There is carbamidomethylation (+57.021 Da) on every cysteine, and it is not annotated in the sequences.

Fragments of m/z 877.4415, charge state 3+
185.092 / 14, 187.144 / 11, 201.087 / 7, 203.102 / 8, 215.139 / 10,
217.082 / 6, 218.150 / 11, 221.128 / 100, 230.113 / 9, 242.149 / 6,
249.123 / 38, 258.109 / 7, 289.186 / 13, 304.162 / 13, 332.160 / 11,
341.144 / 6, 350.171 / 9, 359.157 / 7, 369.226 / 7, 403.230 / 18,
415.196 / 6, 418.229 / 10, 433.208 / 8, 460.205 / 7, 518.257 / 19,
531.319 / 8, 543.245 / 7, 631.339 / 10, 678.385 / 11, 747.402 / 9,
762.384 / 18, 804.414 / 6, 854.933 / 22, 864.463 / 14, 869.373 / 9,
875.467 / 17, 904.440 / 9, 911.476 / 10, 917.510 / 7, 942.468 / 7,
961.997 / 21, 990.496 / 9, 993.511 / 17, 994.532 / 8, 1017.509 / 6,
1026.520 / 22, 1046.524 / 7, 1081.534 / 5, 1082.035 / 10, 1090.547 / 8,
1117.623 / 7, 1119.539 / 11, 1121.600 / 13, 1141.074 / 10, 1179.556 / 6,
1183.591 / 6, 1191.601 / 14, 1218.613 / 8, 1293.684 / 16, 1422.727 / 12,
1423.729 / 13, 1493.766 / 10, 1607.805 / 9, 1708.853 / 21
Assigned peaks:
* 218.150 = y2 +AK
* 289.186 = y3 +A
* 418.229 = y4 +E
* 531.319 = y5 +L
* 678.385 = y6 +F
* 864.463 = y7 +W
* 993.511 = y8 +E
* 1121.600 = y9 +K
* 1293.684 = y11 +TA
* 1422.727 = y12 +E
* 1493.766 = y13 +A
* 1607.805 = y14 +N
* 804.414 = y14^2
* 1708.853 = y15 +T
* 854.933 = y15^2
* 911.476 = y16^2 +I
* 961.997 = y17^2 +T
* 1026.520 = y18^2 +E
* 1090.547 = y19^2 +Q
* 1141.074 = y20^2 +T
* 1191.601 = y21^2 +T
* 249.123 = b2 +TF
* 350.171 = b3 +T
* 1017.509 = y18-18^2
* 1081.534 = y19-18^2
* 1082.035 = y19-17^2
* 332.160 = b3-18
* 433.208 = b4-18
* 904.440 = b8-18
* 1119.539 = b10-18
* 221.128 = a2
* 185.092 = internal TT-18
* 187.144 = internal TI-28
* 201.087 = internal AE
* 203.102 = internal TT
* 215.139 = internal TI
* 230.113 = internal TQ
* 258.109 = internal QE
* 341.144 = internal TQE-18
* 359.157 = internal TQE
* 460.205 = internal TTQE
* 1423.729 = y12+i
Plausible peptides:
  TFTTQETITNAETAKEWFLEAAK | 99%
Chemical formula: C118H180N28O40
Mass error: +4.4 ppm
Share of listed intensity explained: 74%
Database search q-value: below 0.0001

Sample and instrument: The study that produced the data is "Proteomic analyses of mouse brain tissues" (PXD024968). Material from Mus musculus was analysed. Tissue proteins run briefly into an SDS-PAGE gel, single band excised, trypsin digested; label-free shotgun LC-MS/MS on a Q Exactive HF; Mascot search against mouse SwissProt. The digest was prepared with trypsin. Mass spectrometer Q Exactive HF, fragmentation HCD.